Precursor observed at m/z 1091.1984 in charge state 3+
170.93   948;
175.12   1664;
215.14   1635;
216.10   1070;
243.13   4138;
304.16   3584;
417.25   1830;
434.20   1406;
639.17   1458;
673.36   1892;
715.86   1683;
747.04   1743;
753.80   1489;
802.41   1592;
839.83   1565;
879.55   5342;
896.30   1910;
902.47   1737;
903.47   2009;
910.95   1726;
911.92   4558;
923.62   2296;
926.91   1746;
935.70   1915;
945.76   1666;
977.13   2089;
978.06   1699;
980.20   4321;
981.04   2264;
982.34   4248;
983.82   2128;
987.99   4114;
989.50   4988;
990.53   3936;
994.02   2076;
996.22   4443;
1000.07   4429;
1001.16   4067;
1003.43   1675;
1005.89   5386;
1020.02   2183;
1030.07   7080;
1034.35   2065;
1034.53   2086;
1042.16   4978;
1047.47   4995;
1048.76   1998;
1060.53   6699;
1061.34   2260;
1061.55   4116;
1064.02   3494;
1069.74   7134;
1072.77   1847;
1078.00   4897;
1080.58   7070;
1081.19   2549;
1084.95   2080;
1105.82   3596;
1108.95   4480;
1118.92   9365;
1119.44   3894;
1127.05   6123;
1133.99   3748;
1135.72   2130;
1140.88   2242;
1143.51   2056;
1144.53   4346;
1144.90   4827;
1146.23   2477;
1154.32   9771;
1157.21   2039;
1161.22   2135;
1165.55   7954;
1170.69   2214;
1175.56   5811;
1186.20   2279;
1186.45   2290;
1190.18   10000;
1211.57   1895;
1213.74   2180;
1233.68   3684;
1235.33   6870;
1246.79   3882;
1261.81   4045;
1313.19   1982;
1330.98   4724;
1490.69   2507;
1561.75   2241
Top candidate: LELAQFDELAAFSQFASDLDASTQQQLER, probability 0.90
PTMs: none | Chemical formula: C143H219N37O51 | Calculated mass: 3270.5681 Da | Precursor mass error: +1.6 ppm | Intensity explained: 13% | Backbone bonds with an ion: 11 of 28
Fragment matches: y1 = 175.12; a2 = 215.14; b2 = 243.13; y2 = 304.16; y3 = 417.25; y5 = 673.36; y7 = 902.47; y8 = 989.50; y9 = 1060.53; y10 = 1175.56; y13 = 1490.69; y14 = 1561.75

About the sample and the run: Protein digestion was performed with trypsin. Run on Q Exactive.